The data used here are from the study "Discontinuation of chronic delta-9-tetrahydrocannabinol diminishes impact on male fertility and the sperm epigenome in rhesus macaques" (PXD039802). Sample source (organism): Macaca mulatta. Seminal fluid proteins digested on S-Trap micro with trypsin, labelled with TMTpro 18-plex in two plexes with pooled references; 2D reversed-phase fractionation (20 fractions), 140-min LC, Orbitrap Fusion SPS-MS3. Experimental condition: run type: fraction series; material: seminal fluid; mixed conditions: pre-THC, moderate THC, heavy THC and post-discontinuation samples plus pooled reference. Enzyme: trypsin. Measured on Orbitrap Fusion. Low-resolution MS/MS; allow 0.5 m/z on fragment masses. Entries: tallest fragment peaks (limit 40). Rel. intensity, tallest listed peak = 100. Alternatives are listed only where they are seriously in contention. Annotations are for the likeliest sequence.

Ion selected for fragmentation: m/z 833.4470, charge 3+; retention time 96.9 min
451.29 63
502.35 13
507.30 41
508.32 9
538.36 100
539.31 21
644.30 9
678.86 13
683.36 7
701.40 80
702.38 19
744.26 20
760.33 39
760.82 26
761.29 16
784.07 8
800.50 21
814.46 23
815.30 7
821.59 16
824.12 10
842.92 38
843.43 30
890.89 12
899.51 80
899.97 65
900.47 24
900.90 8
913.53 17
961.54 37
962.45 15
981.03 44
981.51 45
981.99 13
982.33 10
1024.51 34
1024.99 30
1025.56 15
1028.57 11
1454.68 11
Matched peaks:
* 451.29 = y_1
* 538.36 = y_2
* 814.46 = y_4
* 961.54 = y_5
* 507.30 = b_2
* 800.50 = b_5
* 913.53 = b_6
* 1028.57 = b_7
* 644.30 = b_10++
* 842.92 = b_13++
* 981.03 = b_15++
* 1024.51 = b_16++
* 678.86 = b_11-H2O++
* 760.33 = b_12-H2O++
* 701.40 = y_3 or b_4
* 899.51 = y_13++ or b_14++
* 508.32 = b_2 iso1
* 539.31 = y_2 iso1
* 815.30 = y_4 iso1
* 962.45 = y_5 iso1
Suggested sequence: (tmtpro)-TTPPVLDSDGSYFLYSK(tmtpro)
Match probability: 99%
PTMs: a TMTpro tag on the N-terminus and a TMTpro tag on K17
Calculated monoisotopic mass: 2497.3238 Da
Bond coverage: 9 of 16
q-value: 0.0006
Observed mass: 2497.319 Da
Order not shown by the fragments: T1-T2, P3-V5, S8-G10, S11-Y12, L14-Y15